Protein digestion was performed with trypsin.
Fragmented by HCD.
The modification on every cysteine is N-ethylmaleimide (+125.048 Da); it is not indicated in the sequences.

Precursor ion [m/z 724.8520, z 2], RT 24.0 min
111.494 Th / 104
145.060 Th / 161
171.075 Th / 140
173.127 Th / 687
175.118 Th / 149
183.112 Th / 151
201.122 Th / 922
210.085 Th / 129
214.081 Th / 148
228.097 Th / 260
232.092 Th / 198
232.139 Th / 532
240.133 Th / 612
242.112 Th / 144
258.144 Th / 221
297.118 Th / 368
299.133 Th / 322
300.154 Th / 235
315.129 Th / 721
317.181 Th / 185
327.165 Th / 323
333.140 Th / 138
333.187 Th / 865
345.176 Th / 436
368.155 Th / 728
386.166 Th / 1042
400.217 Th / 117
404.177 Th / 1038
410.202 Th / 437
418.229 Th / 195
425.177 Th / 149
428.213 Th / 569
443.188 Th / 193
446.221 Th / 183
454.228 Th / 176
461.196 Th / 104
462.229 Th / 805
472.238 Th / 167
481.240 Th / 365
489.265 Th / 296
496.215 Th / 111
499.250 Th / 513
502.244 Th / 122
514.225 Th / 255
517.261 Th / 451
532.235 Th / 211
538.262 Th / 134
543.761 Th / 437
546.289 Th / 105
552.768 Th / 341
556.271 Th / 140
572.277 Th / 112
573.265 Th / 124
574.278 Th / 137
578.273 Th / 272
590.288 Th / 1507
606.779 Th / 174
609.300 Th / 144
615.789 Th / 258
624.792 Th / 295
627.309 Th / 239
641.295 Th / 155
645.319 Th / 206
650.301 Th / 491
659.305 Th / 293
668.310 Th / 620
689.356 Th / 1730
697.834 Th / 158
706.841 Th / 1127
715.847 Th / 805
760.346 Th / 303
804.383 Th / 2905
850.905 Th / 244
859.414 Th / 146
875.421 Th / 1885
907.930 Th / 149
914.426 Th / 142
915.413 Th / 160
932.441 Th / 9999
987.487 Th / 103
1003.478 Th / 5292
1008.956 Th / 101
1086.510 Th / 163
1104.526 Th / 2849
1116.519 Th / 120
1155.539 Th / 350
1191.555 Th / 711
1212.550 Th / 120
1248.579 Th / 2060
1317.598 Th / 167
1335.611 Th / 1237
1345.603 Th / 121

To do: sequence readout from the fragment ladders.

The precursor ion (m/z 724.8520, charge 2+) has a neutral mass of 1447.689 Da.

y series from the C-terminal end, starting value H2O + H+ (19.018):
y1 175.118: +156.100 = R
y2 232.139: +57.021 = G
y3 333.187: +101.048 = T
y4 462.229: +129.042 = E
y5 590.288: +128.059 = Q
y6 689.356: +99.068 = V
y7 804.383: +115.027 = D
y8 875.421: +71.038 = A
y9 932.441: +57.020 = G
y10 1003.478: +71.037 = A
y11 1104.526: +101.048 = T
y12 1191.555: +87.029 = S
y13 1248.579: +57.024 = G
y14 1335.611: +87.032 = S
MH+ exceeds the last y ion by 113.09, corresponding to L/I

For the b series, read from the N-terminus and start from a proton (1.007):
b2 201.122: +200.115 = maybe L/I + S, or T + V; order not shown
b3 258.144: +57.022 = G
b4 345.176: +87.032 = S
b5 446.221: +101.045 = T
b6 517.261: +71.040 = A
b7 574.278: +57.017 = G
b8 645.319: +71.041 = A
b9 760.346: +115.027 = D
b10 859.414: +99.068 = V
b12 1116.519: +257.105 = maybe A + W, or E + Q; order not shown
Going from the last b ion to the whole peptide (MH+ minus water): 314.17 = maybe K + W; order not shown

It matches ISGSTAGADVQETGR, which is 1447.690 Da by calculation. The ladders do not distinguish L from I.

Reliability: confident
Peaks accounted for:
ion	m/z
int. SG	145.060
a2	173.127
y1	175.118
b2-H2O	183.112
b2	201.122
int. SGS-H2O	214.081
int. SGS	232.092
y2	232.139
b3-H2O	240.133
b3	258.144
int. AGAD	315.129
a4	317.181
b4-H2O	327.165
int. SGST	333.140
y3	333.187
b4	345.176
a5	418.229
b5-H2O	428.213
b5	446.221
y4	462.229
a6	489.265
b6-H2O	499.250
y10²⁺	502.244
b6	517.261
y11-H2O²⁺	543.761
a7	546.289
y11²⁺	552.768
b7-H2O	556.271
y5-H2O	572.277
y5-NH3	573.265
b7	574.278
y5	590.288
y13-H2O²⁺	615.789
y13²⁺	624.792
b8-H2O	627.309
b8	645.319
y14-H2O²⁺	659.305
y14²⁺	668.310
y6	689.356
p-H2O²⁺	715.847
b9	760.346
y7	804.383
b10	859.414
y8	875.421
y9-H2O	914.426
y9-NH3	915.413
y9	932.441
y10	1003.478
y11-H2O	1086.510
y11	1104.526
b12	1116.519
y12	1191.555
y13	1248.579
y14-H2O	1317.598
y14	1335.611